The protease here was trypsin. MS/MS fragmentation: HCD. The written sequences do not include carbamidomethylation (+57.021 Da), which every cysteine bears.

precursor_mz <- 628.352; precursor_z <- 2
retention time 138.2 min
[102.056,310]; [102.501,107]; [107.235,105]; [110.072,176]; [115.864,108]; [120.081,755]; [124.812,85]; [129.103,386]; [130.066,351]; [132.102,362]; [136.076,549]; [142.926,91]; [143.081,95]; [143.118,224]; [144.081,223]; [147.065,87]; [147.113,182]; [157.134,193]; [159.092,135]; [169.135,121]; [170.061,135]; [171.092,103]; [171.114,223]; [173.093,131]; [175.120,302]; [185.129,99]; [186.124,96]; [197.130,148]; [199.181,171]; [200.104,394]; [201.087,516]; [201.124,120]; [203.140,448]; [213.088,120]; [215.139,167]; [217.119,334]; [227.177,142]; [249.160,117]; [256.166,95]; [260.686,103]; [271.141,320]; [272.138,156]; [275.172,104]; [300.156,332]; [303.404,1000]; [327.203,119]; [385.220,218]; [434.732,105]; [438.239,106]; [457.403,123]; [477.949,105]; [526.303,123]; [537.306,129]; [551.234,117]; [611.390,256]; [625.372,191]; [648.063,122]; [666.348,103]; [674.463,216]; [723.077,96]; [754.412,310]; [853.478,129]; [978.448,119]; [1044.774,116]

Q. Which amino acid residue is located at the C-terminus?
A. Leucine or isoleucine, symbol L/I.

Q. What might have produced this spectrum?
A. AQAAIAVEVAEAL
Certainty: 0.99

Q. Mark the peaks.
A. 102.056 -> E immonium, 132.102 -> y1+, 185.129 -> y2-H2O+, 200.104 -> b2+, 203.140 -> y2+, 271.141 -> b3+, 438.239 -> b5-NH3+, 526.303 -> b6+, 625.372 -> b7+, 754.412 -> b8+, 853.478 -> b9+

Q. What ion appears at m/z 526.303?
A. That's b6+ at m/z 526.303, in other words the first 6 residues (AQAAIA), charge 1+.